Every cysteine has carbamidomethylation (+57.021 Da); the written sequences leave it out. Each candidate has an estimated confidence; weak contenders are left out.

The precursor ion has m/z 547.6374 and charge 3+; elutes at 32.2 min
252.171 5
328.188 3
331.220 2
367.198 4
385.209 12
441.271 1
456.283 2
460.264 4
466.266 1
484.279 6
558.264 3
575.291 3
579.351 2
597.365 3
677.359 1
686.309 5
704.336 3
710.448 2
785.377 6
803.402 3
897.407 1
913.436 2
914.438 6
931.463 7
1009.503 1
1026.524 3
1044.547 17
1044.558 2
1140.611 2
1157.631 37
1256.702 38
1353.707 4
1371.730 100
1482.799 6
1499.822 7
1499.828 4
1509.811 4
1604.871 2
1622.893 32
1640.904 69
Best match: (+27.99)-LKDVLLQVEDERR
Reliability: fairly confident
PTMs: formylation on the N-terminus
Explained intensity: 85%
Backbone bonds with an ion: 11 of 12
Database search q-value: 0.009
Precursor neutral mass: 1639.890 Da
Stretches of unproven order: none
Fragment matches:
252.171 5 b2-H2O
328.188 3 int(DVL)
331.220 2 y2
367.198 4 b3-H2O
385.209 12 b3
441.271 1 int(DVLL)
456.283 2 a4
460.264 4 y3
466.266 1 b4-H2O
484.279 6 b4
558.264 3 y4-NH3
575.291 3 y4
579.351 2 b5-H2O
597.365 3 b5
677.359 1 y11-H2O++
686.309 5 ?
704.336 3 y5
710.448 2 b6
785.377 6 ?
803.402 3 y6
897.407 1 ?
913.436 2 ?
914.438 6 y7-NH3
931.463 7 y7
1009.503 1 ?
1026.524 3 ?
1044.547 17 y8
1044.558 2 ?
1140.611 2 y9-NH3
1157.631 37 y9
1256.702 38 y10
1353.707 4 y11-H2O
1371.730 100 y11
1482.799 6 y12-NH3
1499.822 7 y12
1499.828 4 ?
1509.811 4 ?
1604.871 2 ?
1622.893 32 ?
1640.904 69 precursor

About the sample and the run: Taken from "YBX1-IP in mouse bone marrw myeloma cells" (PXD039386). The origin of the sample is Mus musculus. Proteins interacting with YBX1 were immunoprecipitated from total lysate of mouse bone marrow myeloma cells using a YBX1 antibody and identified by mass spectrometry. Digest: trypsin. Instrument and fragmentation method: Q Exactive HF, CID.